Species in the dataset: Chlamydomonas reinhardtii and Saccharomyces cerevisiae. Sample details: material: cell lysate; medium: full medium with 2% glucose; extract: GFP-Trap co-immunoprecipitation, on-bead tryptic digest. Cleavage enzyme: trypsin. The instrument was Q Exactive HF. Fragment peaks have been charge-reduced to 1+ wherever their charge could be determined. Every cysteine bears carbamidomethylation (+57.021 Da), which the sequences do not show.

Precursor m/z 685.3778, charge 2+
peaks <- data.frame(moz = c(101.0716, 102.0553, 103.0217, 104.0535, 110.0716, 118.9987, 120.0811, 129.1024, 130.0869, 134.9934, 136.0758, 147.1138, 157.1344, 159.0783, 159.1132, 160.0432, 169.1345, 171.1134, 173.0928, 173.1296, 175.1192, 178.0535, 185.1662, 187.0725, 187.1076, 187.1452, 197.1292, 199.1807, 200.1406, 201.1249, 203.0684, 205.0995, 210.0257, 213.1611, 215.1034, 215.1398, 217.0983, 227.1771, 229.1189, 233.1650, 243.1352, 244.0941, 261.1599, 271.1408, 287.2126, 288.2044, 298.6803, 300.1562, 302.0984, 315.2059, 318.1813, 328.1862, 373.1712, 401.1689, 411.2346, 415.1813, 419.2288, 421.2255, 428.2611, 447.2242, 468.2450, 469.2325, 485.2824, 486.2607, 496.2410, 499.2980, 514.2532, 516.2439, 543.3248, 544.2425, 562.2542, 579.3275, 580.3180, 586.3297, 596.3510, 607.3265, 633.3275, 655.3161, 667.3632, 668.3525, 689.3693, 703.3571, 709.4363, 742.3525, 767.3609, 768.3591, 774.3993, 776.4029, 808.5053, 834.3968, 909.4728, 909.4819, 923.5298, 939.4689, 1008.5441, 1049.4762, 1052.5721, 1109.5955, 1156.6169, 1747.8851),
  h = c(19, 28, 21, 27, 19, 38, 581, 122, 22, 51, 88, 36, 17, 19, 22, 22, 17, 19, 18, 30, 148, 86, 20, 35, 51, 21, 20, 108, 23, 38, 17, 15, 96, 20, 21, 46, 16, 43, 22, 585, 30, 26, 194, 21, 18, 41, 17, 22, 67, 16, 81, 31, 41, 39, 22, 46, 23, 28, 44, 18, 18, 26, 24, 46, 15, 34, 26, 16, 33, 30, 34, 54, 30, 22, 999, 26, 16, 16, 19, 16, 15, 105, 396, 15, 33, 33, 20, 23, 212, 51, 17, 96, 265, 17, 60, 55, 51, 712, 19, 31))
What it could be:
#1 FLGEDVLPAGPVR, 99%
PTMs: none | Monoisotopic mass: 1368.7402 Da | Precursor error: +0.7 ppm | Intensity explained: 69% | Backbone bonds with an ion: 9 of 12 | Order not shown by the fragments: F1-L2, G10-V12
Peaks accounted for:
  596.3510 y6
  1109.5955 y11
  233.1650 a2
  120.0811 imm(F)
  709.4363 y7
  923.5298 y9
  808.5053 y8
  261.1599 b2
  175.1192 y1
  318.1813 b3
  302.0984 int(GED)
  579.3275 y6-NH3
  1052.5721 y10
  187.1076 int(DV-CO)
  415.1813 int(LGED)
  428.2611 y4
  401.1689 int(GEDV)
  187.0725 int(GE)
  499.2980 y5
  562.2542 b5
  328.1862 int(DVL)
  544.2425 b5-H2O
  102.0553 imm(E)
  419.2288 a4
  300.1562 int(LGE)
  411.2346 y4-NH3
  215.1034 int(DV)
  185.1662 int(VL-CO)
  213.1611 int(VL)
  197.1292 int(PV)
  774.3993 b7
  171.1134 int(LG)
  159.0783 int(GE-CO)
  447.2242 b4
  298.6803 y6²⁺
  169.1345 int(PV-CO)